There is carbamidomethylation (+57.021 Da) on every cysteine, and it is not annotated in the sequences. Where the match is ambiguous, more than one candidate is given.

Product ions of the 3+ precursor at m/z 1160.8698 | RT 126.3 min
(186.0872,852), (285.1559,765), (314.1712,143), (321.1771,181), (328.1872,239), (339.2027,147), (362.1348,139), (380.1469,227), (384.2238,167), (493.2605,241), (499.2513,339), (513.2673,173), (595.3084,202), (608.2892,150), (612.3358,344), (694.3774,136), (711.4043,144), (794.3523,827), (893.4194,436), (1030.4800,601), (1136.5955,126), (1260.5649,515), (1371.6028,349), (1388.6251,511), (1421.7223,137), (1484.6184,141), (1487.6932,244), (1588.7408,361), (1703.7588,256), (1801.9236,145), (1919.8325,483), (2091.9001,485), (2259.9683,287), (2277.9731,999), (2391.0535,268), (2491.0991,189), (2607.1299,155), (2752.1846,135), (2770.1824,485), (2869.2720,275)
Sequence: ANVVDIVYDTIWGDSEDTVQTEHVGEDTASSK
Posterior probability: 99%
PTMs: none | Monoisotopic mass: 3479.5852 Da | Precursor error: +0.7 ppm | Stretches of unproven order: A1-N2, D9-T10, G13-D14, S15-E16, T21-E22, G25-E26, T28-A29, S30-K32
Labelled peaks:
186.0872 → b2
285.1559 → b3
314.1712 → int VVD
321.1771 → y3
328.1872 → int VDI
362.1348 → int YDT-H2O
380.1469 → int YDT
384.2238 → b4
493.2605 → y5
499.2513 → b5
595.3084 → b6-NH3
608.2892 → y6
612.3358 → b6
694.3774 → b7-NH3
711.4043 → b7
794.3523 → y8
893.4194 → y9
1030.4800 → y10
1260.5649 → y12
1371.6028 → y13-NH3
1388.6251 → y13
1487.6932 → y14
1588.7408 → y15
1703.7588 → y16
1919.8325 → y18
2091.9001 → y20
2259.9683 → y21-H2O
2277.9731 → y21
2391.0535 → y22
2607.1299 → y24
2752.1846 → y25-H2O
2770.1824 → y25
2869.2720 → y26

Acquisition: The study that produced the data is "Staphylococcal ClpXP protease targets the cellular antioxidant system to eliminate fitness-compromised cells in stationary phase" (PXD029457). The sample analysed here came from Staphylococcus aureus. Proteins were proteolysed with trypsin. Instrument for these spectra: Orbitrap Fusion Lumos.